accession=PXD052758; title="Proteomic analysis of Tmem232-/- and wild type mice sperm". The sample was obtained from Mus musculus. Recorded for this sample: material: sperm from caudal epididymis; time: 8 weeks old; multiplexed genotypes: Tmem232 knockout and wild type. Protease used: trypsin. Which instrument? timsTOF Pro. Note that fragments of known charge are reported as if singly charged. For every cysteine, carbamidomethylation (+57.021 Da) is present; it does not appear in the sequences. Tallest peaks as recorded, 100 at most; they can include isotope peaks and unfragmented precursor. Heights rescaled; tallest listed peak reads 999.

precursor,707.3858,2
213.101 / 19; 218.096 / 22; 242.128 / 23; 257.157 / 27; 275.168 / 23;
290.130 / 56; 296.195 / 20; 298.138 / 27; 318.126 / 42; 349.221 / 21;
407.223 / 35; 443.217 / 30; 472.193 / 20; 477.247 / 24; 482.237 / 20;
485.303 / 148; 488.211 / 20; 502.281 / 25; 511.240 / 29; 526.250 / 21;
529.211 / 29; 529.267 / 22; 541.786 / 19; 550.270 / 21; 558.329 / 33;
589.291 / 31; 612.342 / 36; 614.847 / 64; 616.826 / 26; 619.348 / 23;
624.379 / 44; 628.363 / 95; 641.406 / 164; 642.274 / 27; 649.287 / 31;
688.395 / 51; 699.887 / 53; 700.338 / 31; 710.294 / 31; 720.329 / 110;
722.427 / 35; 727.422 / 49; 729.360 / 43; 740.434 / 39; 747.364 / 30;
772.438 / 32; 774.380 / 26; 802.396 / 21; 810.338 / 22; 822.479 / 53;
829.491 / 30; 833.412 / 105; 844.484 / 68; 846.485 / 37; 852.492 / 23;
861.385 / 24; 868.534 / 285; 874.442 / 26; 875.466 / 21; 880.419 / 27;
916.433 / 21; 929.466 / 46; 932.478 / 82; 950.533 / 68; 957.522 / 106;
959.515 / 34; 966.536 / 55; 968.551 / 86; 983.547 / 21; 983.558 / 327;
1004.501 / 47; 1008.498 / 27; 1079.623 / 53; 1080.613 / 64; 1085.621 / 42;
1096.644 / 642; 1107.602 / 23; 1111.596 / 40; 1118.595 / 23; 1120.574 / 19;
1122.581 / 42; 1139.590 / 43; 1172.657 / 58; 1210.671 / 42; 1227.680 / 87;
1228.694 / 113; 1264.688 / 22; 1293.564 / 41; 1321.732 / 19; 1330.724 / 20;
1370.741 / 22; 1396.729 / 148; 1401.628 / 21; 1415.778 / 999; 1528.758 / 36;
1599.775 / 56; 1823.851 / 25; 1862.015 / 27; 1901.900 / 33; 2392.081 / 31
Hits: {"WMLDNLRPIQK": "confident"}
Elemental formula: C64H104N18O16S; Precursor error: -2.0 ppm; Explained intensity: 35%; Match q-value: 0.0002; Taxon: Mus musculus; Neutral mass: 1412.757 Da
Peak labels: 275.17 [y2], 485.30 [y4], 641.41 [y5], 868.53 [y7], 983.56 [y8], 1096.64 [y9], 1227.68 [y10], 318.13 [b2], 929.47 [b7], 1139.59 [b9], 624.38 [y5-17], 966.54 [y8-17], 1079.62 [y9-17], 1210.67 [y10-17], 642.27 [b5-18], 1008.50 [b8-18], 1122.58 [b9-17], 290.13 [a2], 1111.60 [a9]